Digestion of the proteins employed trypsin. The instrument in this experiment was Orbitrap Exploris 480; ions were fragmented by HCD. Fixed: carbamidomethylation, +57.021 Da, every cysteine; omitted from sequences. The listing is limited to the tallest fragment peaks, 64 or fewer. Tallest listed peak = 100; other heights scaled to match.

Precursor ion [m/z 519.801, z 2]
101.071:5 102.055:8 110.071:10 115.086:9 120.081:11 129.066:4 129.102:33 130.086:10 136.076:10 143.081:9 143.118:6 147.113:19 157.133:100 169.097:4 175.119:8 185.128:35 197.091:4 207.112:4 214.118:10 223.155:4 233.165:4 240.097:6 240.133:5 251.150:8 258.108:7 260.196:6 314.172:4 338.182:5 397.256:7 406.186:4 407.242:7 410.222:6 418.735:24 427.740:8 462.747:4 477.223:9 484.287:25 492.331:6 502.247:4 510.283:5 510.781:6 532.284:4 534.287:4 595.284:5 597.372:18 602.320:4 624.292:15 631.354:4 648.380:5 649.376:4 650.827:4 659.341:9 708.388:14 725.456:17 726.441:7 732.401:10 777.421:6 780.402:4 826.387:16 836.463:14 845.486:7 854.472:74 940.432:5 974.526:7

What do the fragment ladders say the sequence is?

The precursor ion (m/z 519.801, charge 2+) has a neutral mass of 1037.587 Da.

y-ion series, C-terminus onward, starting at 19.018 (water plus a proton):
y1 147.113: +128.095 = K
y2 260.196: +113.083 = L/I
y3 397.256: +137.060 = H
y4 484.287: +87.031 = S
y5 597.372: +113.085 = L/I
y7 854.472: +257.100 = a gap that fits A + W, or C(+57.02) + P, or E + Q (order open)
Taking the last y ion from MH+ leaves 184.12 = a gap that fits A + L/I (order open)

In the b series, reading runs from the N-terminus and begins at a proton (1.007):
b2 185.128: +184.121 = a gap that fits A + L/I (order open)
b3 314.172: +129.044 = E

Given the precursor mass, the b ion at 314.172 and the y ion at 597.372 break bonds that are 128.06 apart: Q

Partial sequence: [184.121 Da]EQLSHLK. L is written for L/I.

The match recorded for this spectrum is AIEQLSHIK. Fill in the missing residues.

184.121 Da is AI, whose residues add up to 184.121.
Total: 1037.587 Da calculated, 1037.587 Da from the precursor.

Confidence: very strong, 99%
What each peak is:
mz,ion
147.113,y1
260.196,y2
397.256,y3
484.287,y4
597.372,y5
854.472,y7
427.740,y7 2+
185.128,b2
314.172,b3
129.102,y1-H2O
130.086,y1-NH3
836.463,y7-H2O
418.735,y7-H2O 2+
157.133,a2
223.155,int(HI-CO)
240.097,int(EQ-H2O)
251.150,int(HI)
258.108,int(EQ)
338.182,int(LSH)
101.071,Imm-Q
102.055,Imm-E
110.071,Imm-H
Likely co-fragmented peptide: VNTTFAACR [z=2] - y1 175.119, b2 214.118, y3 406.186, y4 477.223, y5 624.292, y7 826.387, y8 940.432